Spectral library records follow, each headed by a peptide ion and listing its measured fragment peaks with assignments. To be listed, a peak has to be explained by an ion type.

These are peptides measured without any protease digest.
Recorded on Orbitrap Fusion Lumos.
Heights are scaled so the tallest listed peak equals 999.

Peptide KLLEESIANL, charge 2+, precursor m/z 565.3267
102.054/111 (E immonium); 132.102/273 (y1); 229.118/246 (y2-NH3); 246.144/262 (y2); 355.269/109 (b3); 484.312/108 (b4); 613.354/156 (b5); 682.374/301 (b6-H2O)
700.387/726 (b6); 785.480/122 (a7); 795.460/306 (b7-H2O); 813.476/999 (b7); 856.513/146 (a8); 866.493/134 (b8-H2O); 884.506/881 (b8); 998.552/333 (b9)
Match confidence: 0.99

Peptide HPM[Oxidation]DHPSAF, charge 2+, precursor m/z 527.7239
110.071/999 (H immonium); 120.081/396 (F immonium); 166.086/105 (y1); 235.118/147 (b2); 256.128/81 (int. PSA); 421.207/374 (y4); 433.182/68 (b4-CH4SO); 497.180/228 (b4)
570.242/202 (b5-CH4SO); 606.245/118 (a5); 616.229/212 (b5-H2O); 634.239/785 (b5); 800.311/682 (b7-H2O); 818.321/684 (b7); 853.382/321 (y8-CH4SO); 871.349/372 (b8-H2O)
889.358/244 (b8); 917.380/613 (y8); 1054.438/800 (p)
Match confidence: 0.99